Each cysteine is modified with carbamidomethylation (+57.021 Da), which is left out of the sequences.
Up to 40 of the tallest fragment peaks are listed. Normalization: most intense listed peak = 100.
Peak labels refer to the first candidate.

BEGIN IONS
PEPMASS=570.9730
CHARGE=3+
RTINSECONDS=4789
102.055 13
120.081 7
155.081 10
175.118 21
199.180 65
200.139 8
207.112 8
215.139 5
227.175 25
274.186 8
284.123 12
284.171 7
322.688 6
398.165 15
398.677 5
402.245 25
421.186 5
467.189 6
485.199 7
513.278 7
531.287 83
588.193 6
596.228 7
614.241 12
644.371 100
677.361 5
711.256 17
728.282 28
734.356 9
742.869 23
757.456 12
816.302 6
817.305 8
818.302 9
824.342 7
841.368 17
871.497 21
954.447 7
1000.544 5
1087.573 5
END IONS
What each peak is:
102.055: imm. E
155.081: internal PG
175.118: y1+
199.180: a2+
227.175: b2+
274.186: y2+
284.123: internal PGE
322.688: y5++
398.165: internal PGEN
402.245: y3+
485.199: internal PGENS
513.278: y4-H2O+
531.287: y4+
614.241: internal PGENSE
644.371: y5+
734.356: y13-NH3++
742.869: y13++
757.456: y6+
871.497: y7+
954.447: b9+
1000.544: y8+
1087.573: y9+
Suggested sequence: LLPGENSENILEQVR
Probability correct: 99%
Also possible: none
PTMs: none | Formula: C73H123N21O26 | Calculated mass: 1709.8948 Da | Precursor error: +1.4 ppm | Intensity explained: 75% | Backbone bonds with an ion: 10 of 14 | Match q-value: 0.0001 | Residues whose order the peaks leave open: P3-N6

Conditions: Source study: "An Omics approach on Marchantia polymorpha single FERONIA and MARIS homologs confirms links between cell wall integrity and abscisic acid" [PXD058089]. Sample source (organism): Marchantia polymorpha. Conditions of this sample: run type: fraction series; material: thallus with rhizoids; pooled conditions: Tak-1, Tak-2, Mpfer-1, Mpmri-1; extract: strong cation exchange fractionation; fraction: SCX fraction 6. Proteolysis: trypsin. How were the spectra acquired? On Q Exactive Plus, using HCD.